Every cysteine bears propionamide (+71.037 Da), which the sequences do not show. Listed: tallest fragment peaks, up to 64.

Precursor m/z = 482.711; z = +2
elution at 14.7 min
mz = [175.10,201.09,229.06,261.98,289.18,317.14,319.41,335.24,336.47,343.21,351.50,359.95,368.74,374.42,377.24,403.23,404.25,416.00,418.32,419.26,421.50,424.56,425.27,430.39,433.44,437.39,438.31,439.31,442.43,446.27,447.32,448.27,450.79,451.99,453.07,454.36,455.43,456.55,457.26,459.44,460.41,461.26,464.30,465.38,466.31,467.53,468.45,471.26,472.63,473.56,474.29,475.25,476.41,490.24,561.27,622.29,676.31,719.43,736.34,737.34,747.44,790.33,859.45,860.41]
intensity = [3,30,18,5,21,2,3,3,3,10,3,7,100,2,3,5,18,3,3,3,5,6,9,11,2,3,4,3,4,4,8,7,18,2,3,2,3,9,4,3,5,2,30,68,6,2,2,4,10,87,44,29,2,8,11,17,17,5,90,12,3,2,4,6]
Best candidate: DINM(ox)ADNR
Assignment confidence: confident, 99%
Mods: oxidation on M4
Elemental formula: C36H61N13O16S
Monoisotopic mass: 963.4080 Da
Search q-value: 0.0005
Peak annotations: 175.10: y1 | 201.09: a2 | 229.06: b2 | 289.18: y2 | 343.21: b3 | 368.74: y6^2 | 404.25: y3 | 425.27: y7^2 | 457.26: y4-18 | 473.56: precursor-18^2 | 475.25: y4 | 476.41: y4 iso1 | 490.24: b4 | 561.27: b5 | 622.29: y5 | 676.31: b6 | 736.34: y6 | 737.34: y6 iso1 | 790.33: b7

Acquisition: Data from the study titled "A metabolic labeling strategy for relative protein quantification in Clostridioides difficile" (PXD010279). Species of origin: Clostridioides difficile 630. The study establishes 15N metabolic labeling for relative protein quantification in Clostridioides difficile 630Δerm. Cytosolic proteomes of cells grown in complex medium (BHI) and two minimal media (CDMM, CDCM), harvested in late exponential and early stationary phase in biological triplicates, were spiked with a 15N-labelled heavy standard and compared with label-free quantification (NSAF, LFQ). Sample conditions: strain: 630Δerm; material: cells; extract: cytosolic protein fraction; medium: brain heart infusion (BHI) complex medium; time: late exponential phase; internal standard: 15N-labelled cells grown on 15N-CDCM. Proteolytic enzyme: trypsin. Instrument and fragmentation method: LTQ Orbitrap Velos, CID. Fragment masses are of low resolution, good to about 0.5 m/z.